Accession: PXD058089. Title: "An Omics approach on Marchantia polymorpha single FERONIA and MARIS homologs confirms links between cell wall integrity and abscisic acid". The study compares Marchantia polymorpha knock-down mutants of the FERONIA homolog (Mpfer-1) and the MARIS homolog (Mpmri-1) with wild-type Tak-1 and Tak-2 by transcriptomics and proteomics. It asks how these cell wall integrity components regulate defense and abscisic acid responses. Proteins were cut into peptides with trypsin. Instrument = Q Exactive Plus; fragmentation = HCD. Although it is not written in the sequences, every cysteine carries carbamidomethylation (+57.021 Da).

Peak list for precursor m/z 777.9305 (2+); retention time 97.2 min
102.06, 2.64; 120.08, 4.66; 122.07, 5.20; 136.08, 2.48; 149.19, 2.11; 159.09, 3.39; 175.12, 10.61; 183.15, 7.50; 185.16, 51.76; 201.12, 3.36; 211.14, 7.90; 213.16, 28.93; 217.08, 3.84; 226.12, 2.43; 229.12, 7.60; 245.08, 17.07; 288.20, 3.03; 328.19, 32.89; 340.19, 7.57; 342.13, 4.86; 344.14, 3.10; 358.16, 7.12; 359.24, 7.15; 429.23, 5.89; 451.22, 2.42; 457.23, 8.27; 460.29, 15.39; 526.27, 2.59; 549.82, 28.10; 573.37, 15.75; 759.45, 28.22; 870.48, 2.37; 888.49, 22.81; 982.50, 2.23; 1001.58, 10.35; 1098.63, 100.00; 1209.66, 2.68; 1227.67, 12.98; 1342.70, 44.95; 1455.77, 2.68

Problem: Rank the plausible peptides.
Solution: VLDEPLEWLTAIR
Estimated probability: 0.99
Competing matches: none found

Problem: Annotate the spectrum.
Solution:
* 102.06 = imm. E
* 159.09 = imm. W
* 175.12 = y1
* 183.15 = int PL-CO
* 185.16 = a2
* 201.12 = int LD-CO
* 211.14 = int PL
* 213.16 = b2
* 217.08 = int DE-CO
* 229.12 = int LD
* 245.08 = int DE
* 288.20 = y2
* 328.19 = b3
* 340.19 = int EPL
* 342.13 = int DEP
* 358.16 = int LDE
* 359.24 = y3
* 429.23 = a4
* 457.23 = b4
* 460.29 = y4
* 549.82 = y9++
* 573.37 = y5
* 759.45 = y6
* 870.48 = y7-H2O
* 888.49 = y7
* 1001.58 = y8
* 1098.63 = y9
* 1209.66 = y10-H2O
* 1227.67 = y10
* 1342.70 = y11
* 1455.77 = y12